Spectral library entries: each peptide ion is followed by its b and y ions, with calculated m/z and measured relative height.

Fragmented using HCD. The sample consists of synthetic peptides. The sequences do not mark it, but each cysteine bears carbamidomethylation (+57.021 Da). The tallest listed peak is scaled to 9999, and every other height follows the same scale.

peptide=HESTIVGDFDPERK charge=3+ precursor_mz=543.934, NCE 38
529.309 / 9999 y4
568.273 / 3252 b5
267.109 / 2964 b2
455.188 / 2419 b4
265.158 / 2095 y4^2
963.453 / 1575 y8
644.336 / 1045 y5
791.405 / 980 y6
303.214 / 830 y2
839.389 / 777 b8
432.257 / 684 y3
667.341 / 490 b6
354.141 / 483 b3
147.113 / 464 y1
1062.521 / 408 y9
906.432 / 330 y7
322.672 / 241 y5^2
396.206 / 218 y6^2
482.230 / 218 y8^2
724.362 / 150 b7
453.719 / 110 y7^2
334.174 / 107 b6^2
531.764 / 64 y9^2
284.640 / 46 b5^2
362.685 / 45 b7^2
1101.485 / 42 b10
152.111 / 39 y2^2

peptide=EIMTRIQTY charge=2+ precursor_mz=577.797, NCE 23
912.461 / 9999 y7
283.129 / 7641 y2
182.081 / 4284 y1
872.466 / 4030 b7
781.420 / 3798 y6
243.134 / 3215 b2
680.373 / 1405 y5
973.514 / 1345 b8
456.734 / 1271 y7^2
744.407 / 1243 b6
487.260 / 1188 b8^2
411.187 / 889 y3
631.323 / 688 b5
374.174 / 359 b3
436.737 / 348 b7^2
524.271 / 232 y4
513.276 / 219 y8^2
1025.545 / 119 y8
475.222 / 119 b4

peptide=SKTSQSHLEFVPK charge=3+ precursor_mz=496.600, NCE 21
636.833 / 9999 y11^2
622.817 / 2129 b11^2
216.134 / 1922 b2
244.166 / 1573 y2
586.309 / 1289 y10^2
573.283 / 775 b10^2
378.685 / 738 b7^2
732.429 / 486 y6
435.227 / 457 b8^2
619.345 / 397 y5
147.113 / 287 y1
671.344 / 272 b12^2
499.749 / 240 b9^2
478.764 / 173 y8^2
317.182 / 170 b3
542.793 / 169 y9^2
366.718 / 138 y6^2
956.520 / 100 y8

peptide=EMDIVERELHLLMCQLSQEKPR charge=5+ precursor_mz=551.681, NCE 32
744.400 / 9999 y6
657.368 / 4633 y5
372.704 / 4602 y6^2
695.352 / 4523 y11^2
529.309 / 4311 y4
573.290 / 3571 y9^2
272.172 / 3225 y2
638.810 / 3208 y10^2
429.246 / 3105 y7^2
857.484 / 2856 y7
400.267 / 2202 y3
751.895 / 1936 y12^2
493.275 / 1048 y8^2
626.803 / 877 b10^2
756.065 / 839 y18^3
547.285 / 763 y13^3
820.424 / 731 y13^2
985.543 / 699 y8
885.423 / 646 b14^2
175.119 / 478 y1

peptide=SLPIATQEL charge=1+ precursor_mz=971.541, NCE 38
298.176 / 9999 b3
201.123 / 5322 b2
132.102 / 3662 y1
411.260 / 1183 b4
771.425 / 1048 y7
261.145 / 1005 y2
389.203 / 938 y3
482.297 / 648 b5
490.251 / 530 y4

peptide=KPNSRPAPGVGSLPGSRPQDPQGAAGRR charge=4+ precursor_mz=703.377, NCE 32
406.728 / 9999 y8^2
699.371 / 8969 b21^3
775.401 / 4970 y15^2
1000.027 / 4104 b20^2
894.803 / 3293 y27^3
631.354 / 2181 b13^2
175.119 / 2082 y1
812.449 / 1982 y8
667.020 / 1775 b20^3
517.270 / 1481 y15^3
879.464 / 1361 b27^3
574.812 / 1311 b12^2
502.785 / 643 b10^2
903.970 / 630 y18^2
862.452 / 550 y26^3
875.459 / 399 y17^2
795.427 / 376 y24^3
587.337 / 341 y6
831.943 / 295 y16^2
602.982 / 281 y18^3
726.874 / 232 y14^2
459.279 / 214 y4
1261.701 / 213 b13
751.421 / 197 b7
226.155 / 196 b2
583.975 / 195 y17^3
583.331 / 194 b5
531.296 / 191 b11^2
453.251 / 170 b9^2
376.214 / 151 b7^2
554.964 / 136 y16^3
553.641 / 133 b17^3
294.172 / 121 y6^2
388.242 / 118 y3
427.230 / 113 b4
530.316 / 110 y5

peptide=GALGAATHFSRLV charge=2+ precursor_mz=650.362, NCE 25
591.823 / 9999 b12^2
586.333 / 9272 y11^2
529.791 / 8525 y10^2
535.281 / 6513 b11^2
758.431 / 4382 y6
859.478 / 4326 y7
621.372 / 4262 y5
930.516 / 3515 y8
474.303 / 3069 y4
370.208 / 2839 b5
1058.574 / 2812 y10
441.246 / 2436 b6
501.280 / 2275 y9^2
465.761 / 2001 y8^2
679.352 / 1891 b8
299.171 / 1610 b4
542.293 / 1327 b7
826.421 / 1316 b9
242.150 / 1293 b3
621.851 / 1136 y12^2
1001.553 / 972 y9
387.271 / 958 y3
430.243 / 744 y7^2
379.719 / 523 y6^2
1171.658 / 260 y11
129.066 / 235 b2
231.170 / 223 y2
1069.554 / 142 b11
118.086 / 67 y1